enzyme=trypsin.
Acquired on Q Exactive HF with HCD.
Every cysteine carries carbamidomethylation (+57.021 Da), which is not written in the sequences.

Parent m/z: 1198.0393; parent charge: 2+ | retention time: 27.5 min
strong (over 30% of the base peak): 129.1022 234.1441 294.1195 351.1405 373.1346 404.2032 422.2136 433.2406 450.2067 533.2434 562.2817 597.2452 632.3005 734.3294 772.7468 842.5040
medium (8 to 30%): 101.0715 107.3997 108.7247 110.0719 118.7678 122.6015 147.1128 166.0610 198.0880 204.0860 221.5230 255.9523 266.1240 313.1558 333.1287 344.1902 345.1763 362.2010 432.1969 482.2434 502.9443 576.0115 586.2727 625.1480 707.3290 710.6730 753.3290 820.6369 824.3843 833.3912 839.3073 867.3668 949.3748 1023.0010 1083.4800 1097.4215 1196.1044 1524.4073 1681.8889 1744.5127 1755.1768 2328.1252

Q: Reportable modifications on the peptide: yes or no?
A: Yes. Present: formylation on the N-terminus and oxidation on M5.

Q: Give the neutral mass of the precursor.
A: Computed: 2394.064 Da. Method: (m/z − 1.00728) × 2.

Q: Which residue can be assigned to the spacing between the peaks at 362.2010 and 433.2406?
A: Peak-to-peak difference 71.0396; matches alanine (A), residue mass 71.0371.

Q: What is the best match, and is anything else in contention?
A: [Formyl]-HQGVM[Oxidation]VGMGQKDSYVGDEAQSK (high, 90%)

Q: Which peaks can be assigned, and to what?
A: 147.11 -> y1 | 234.14 -> y2 | 362.20 -> y3 | 433.24 -> y4 | 562.28 -> y5 | 734.33 -> y7 | 833.39 -> y8 | 1083.48 -> y10 | 166.06 -> b1 | 294.12 -> b2 | 351.14 -> b3 | 450.21 -> b4 | 597.25 -> b5 | 753.33 -> b7 | 129.10 -> y1-H2O | 344.19 -> y3-H2O | 345.18 -> y3-NH3 | 333.13 -> b3-H2O | 432.20 -> b4-H2O | 533.24 -> b5-CH4SO | 266.12 -> a2 | 422.21 -> a4 | 373.13 -> internal GDEA | 101.07 -> Q immonium | 110.07 -> H immonium

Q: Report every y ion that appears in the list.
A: y1, y2, y3, y4, y5, y7, y8 and y10.

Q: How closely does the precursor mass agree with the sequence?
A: The computed m/z is 1198.0363; the error is therefore +2.5 ppm.

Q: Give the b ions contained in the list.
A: b1, b2, b3, b4, b5 and b7.

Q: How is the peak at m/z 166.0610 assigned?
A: The ion at m/z 166.0610 is b1, corresponding to the first residue (H), charge 1+.